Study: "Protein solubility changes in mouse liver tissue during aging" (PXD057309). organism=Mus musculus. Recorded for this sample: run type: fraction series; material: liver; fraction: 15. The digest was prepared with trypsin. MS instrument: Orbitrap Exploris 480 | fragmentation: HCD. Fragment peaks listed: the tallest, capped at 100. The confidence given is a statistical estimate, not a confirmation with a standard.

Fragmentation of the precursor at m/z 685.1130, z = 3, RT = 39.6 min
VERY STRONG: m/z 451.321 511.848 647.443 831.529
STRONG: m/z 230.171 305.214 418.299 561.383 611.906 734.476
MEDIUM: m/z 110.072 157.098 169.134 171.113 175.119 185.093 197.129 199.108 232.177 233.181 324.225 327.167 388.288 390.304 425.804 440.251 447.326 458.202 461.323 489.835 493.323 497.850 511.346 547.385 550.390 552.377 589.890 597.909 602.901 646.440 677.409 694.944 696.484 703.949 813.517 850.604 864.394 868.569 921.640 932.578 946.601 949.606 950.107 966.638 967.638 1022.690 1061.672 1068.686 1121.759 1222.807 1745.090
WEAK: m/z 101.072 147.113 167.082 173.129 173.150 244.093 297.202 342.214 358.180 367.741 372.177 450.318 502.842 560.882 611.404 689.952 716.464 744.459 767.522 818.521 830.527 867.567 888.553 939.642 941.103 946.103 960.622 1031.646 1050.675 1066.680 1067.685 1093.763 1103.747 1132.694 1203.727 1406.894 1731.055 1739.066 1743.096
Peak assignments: internal-PS-CO (157.098), internal-PS-H2O (167.082), internal-PV-CO (169.134), internal-TP-CO (171.113), internal-PS (185.093), internal-PV (197.129), internal-TP (199.108), cleaved tag (305.214), y3++ (324.225), y4++ (367.741), a1 (390.304), b1 (418.299), b2++ (425.804), y1 (451.321), b3++ (461.323), b4-H2O++ (502.842), b4++ (511.848), y2 (550.390), b5-H2O++ (552.377), b5++ (561.383), b6-H2O++ (602.901), b6++ (611.906), y3 (647.443), b8-H2O++ (694.944), b8++ (703.949), y4-H2O (716.464), y4 (734.476), y5-H2O (813.517), y10++ (818.521), y5 (831.529), b2 (850.604), b3 (921.640), y6 (932.578), b4 (1022.690), y7 (1031.646), a5 (1093.763), b5-H2O (1103.747), b5 (1121.759), y8 (1132.694), y9 (1203.727), b6 (1222.807), b8 (1406.894)
Candidate: [TMTpro]-LK[TMTpro]ATVTPSPVK[TMTpro] (99%)
Mods: a TMTpro tag on the N-terminus, a TMTpro tag on K2 and a TMTpro tag on K11; Formula: C76[13C]21H168N16[15N]6O24; Calculated mass: 2052.3128 Da; Precursor mass error: +2.1 ppm; Cleavages seen: 10 of 10; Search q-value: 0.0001; Source protein: Nuclear ubiquitous casein and cyclin-dependent kinase substrate 1 (Nucks1, Q80XU3); Organism: Mus musculus